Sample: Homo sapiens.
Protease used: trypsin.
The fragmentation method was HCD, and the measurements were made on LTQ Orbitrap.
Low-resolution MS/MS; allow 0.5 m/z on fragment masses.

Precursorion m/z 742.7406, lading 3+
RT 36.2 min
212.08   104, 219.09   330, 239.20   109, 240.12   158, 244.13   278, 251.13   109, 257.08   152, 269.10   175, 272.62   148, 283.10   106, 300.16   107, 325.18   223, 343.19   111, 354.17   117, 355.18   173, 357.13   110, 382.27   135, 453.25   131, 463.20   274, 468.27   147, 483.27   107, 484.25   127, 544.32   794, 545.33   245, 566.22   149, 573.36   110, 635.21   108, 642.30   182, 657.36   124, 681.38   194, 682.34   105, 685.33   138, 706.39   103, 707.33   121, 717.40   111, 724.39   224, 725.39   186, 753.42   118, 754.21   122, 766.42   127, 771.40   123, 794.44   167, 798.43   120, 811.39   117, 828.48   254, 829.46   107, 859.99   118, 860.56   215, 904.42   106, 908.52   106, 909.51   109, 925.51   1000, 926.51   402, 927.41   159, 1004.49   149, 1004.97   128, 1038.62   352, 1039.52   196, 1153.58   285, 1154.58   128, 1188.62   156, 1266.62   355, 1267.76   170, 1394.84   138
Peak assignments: 219.09 (b2+) | 272.62 (y5++) | 544.32 (y5+) | 545.33 (y5+ isotope) | 642.30 (b12-H2O++) | 657.36 (y6+) | 771.40 (y7+) | 811.39 (y15++ or y8-NH3+) | 828.48 (y8+) | 829.46 (y8+ isotope) | 859.99 (y16++) | 908.52 (y9-NH3+) | 925.51 (y9+) | 926.51 (y9+ isotope) | 1004.49 (y19++) | 1038.62 (y10+) | 1039.52 (y10+ isotope) | 1153.58 (y11+) | 1154.58 (y11+ isotope) | 1188.62 (b11+) | 1266.62 (y12+) | 1267.76 (y12+ isotope) | 1394.84 (y13+)
Proposed peptide: AFMGTPVQKLDLPGNLPGSKR (0.99)
Formula: C99H164N28O28S; Precursor mass error: +0.4 ppm; Intensity explained: 50%; Bonds covered: 11 of 20; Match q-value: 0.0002; From protein: Proliferation marker protein Ki-67 (MKI67, P46013); Protein positions: 2281-2301; Precursor neutral mass: 2225.200 Da